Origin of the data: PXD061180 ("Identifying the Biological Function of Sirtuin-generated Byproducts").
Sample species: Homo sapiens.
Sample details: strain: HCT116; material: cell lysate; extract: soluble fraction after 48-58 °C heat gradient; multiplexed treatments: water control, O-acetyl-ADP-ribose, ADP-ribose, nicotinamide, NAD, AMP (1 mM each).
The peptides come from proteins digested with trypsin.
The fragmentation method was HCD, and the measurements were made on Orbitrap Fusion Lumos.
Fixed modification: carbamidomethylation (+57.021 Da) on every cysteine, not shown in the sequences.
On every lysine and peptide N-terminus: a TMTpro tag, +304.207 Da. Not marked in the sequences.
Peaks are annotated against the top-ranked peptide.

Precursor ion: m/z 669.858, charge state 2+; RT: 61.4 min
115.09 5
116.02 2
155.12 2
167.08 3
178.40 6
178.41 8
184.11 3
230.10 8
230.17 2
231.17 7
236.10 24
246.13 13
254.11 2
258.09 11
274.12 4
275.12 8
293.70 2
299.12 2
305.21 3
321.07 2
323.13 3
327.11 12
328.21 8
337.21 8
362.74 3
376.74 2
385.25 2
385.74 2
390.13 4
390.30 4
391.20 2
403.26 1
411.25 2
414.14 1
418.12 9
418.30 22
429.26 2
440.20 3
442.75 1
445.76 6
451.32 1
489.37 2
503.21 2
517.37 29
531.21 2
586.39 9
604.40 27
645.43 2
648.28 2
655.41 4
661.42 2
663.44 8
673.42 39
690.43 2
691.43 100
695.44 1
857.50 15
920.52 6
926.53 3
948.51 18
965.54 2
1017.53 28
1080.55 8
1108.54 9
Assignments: 231.17: y2+, 391.20: y3+, 648.28: y5+, 418.30: b1+, 517.37: b2+, 604.40: b3+, 691.43: b4+, 948.51: b6+, 1108.54: b7+, 586.39: b3-H2O+, 673.42: b4-H2O+, 390.30: a1+, 489.37: a2+, 663.44: a4+, 920.52: a6+, 1080.55: a7+, 230.10: int(PC-CO), 246.13: int(CI-CO), 258.09: int(PC), 274.12: int(CI), 321.07: int(CC), 418.12: int(PCC), 531.21: int(PCCI), 305.21: tag ion
Candidate: LVSSPCCIV
Probability: 99%
Molecular formula: C51[13C]7H100N12[15N]2O17S2
Intensity explained: 65%
Cleavages seen: 6 of 8
Cleavage: one end was not made by the enzyme